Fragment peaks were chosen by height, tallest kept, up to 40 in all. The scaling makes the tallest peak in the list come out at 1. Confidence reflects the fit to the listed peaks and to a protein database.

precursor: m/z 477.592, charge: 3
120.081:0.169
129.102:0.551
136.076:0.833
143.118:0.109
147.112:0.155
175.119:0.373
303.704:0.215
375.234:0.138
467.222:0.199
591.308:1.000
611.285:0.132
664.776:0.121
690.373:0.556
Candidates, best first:
  VGNTQQIVSEVTR - 90%
PTMs: none
Chemical formula: C59H103N19O22
Bonds covered: 4 of 12
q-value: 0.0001
Source protein: Polysaccharide deacetylase (IGS65_004880, A0AAX1K139)
Location: 180-192
Observed mass: 1429.754 Da
Fragment assignments:
591.308,y5
690.373,y6
129.102,a2
175.119,y1
375.234,y3
611.285,b6-NH3

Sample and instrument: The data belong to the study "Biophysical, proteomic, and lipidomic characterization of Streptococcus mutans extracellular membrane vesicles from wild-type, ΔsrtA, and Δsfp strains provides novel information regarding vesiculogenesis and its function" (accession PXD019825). The sample analysed here came from Streptococcus mutans serotype C. Recorded for this sample: material: cytoplasmic membrane; medium: Terleckyj defined medium; genotype: srtA deletion. The peptides result from digestion with trypsin. Instrument of acquisition: Q Exactive HF.